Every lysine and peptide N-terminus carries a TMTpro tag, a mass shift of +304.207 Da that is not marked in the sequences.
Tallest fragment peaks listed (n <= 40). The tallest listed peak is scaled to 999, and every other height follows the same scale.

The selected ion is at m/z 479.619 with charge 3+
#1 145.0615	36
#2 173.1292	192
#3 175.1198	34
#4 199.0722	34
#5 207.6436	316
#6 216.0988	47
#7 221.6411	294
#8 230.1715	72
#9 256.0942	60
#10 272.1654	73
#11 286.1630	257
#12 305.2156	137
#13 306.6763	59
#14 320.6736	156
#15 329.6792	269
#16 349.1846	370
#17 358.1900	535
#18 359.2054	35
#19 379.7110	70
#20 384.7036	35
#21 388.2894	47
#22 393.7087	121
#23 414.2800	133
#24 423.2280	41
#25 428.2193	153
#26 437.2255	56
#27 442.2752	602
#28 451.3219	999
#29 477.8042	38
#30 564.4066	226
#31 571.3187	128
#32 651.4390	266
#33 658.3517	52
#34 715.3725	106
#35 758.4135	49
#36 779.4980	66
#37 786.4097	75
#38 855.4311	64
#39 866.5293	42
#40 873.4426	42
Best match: HESGASIK (confident)
PTMs: only the fixed ones | Elemental formula: C50[13C]14H107N13[15N]4O19 | Share of listed intensity explained: 83% | Cleavages seen: 7 of 7 | Measured neutral mass: 1435.835 Da | Order not shown by the fragments: none
Interpreted peaks: 145.0615 [int SG], 216.0988 [int SGA], 221.6411 [b1(2+)], 286.1630 [b2(2+)], 305.2156 [intact tag], 320.6736 [b3-H2O(2+)], 329.6792 [b3(2+)], 349.1846 [b4-H2O(2+)], 358.1900 [b4(2+)], 384.7036 [b5-H2O(2+)], 393.7087 [b5(2+)], 414.2800 [a1], 428.2193 [b6-H2O(2+)], 437.2255 [b6(2+)], 442.2752 [b1], 451.3219 [y1], 564.4066 [y2], 571.3187 [b2], 651.4390 [y3], 658.3517 [b3], 715.3725 [b4], 758.4135 [a5], 779.4980 [y5], 786.4097 [b5], 855.4311 [b6-H2O], 866.5293 [y6], 873.4426 [b6]

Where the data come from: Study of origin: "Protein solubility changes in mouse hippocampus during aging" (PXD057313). The sample derives from Mus musculus. Conditions of this sample: run type: fraction series; material: hippocampus; fraction: 40. The protein sample was treated with trypsin for digestion. Note that the data were acquired on Orbitrap Exploris 480 with HCD fragmentation.